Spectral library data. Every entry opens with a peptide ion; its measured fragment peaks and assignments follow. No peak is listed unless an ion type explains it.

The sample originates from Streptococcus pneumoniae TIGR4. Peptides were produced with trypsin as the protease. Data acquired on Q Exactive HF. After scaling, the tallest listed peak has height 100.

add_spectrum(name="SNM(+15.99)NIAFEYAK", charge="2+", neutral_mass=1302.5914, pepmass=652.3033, Mz=[129.102,130.087,136.075,147.112,191.118,202.082,218.149,219.110,262.084,277.117,348.153,381.217,446.131,492.241,510.251,657.320,728.360,841.437,955.501], rel=[53,16,18,39,14,37,38,16,28,16,29,44,23,10,34,45,100,21,11], ann=["y1-H2O","y1-NH3","imm. Y","y1","internal AF-CO","b2","y2","internal AF","internal NM(+15.99)","internal FE","internal AFE","y3","b4-NH3","y4-H2O","y4","y5","y6","y7","y8"])
Certainty: 99%

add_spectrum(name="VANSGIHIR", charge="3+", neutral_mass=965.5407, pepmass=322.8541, Mz=[72.081,86.097,87.056,110.072,143.118,158.094,175.119,213.133,251.150,288.205,341.705,425.262,595.377], rel=[100,12,4,17,9,4,25,4,6,12,4,21,7], ann=["imm. V","imm. L/I","imm. N","imm. H","a2","y1-NH3","y1","y3++","internal IH","y2","y6++","y3","y5"])
Certainty: 98%

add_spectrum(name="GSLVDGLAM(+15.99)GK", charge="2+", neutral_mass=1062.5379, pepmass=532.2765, Mz=[86.097,129.102,147.112,187.107,240.135,258.144,287.171,351.167,358.207,422.205,528.311,592.304,643.338,707.339,742.411], rel=[100,11,12,13,41,17,9,9,8,12,13,11,16,16,8], ann=["imm. L/I","y1-H2O","y1","y2-NH3","b3-H2O","b3","y3-CH4SO","y3","y4-CH4SO","y4","y6-CH4SO","y6","y7-CH4SO","y7","y8-CH4SO"])
Certainty: 99%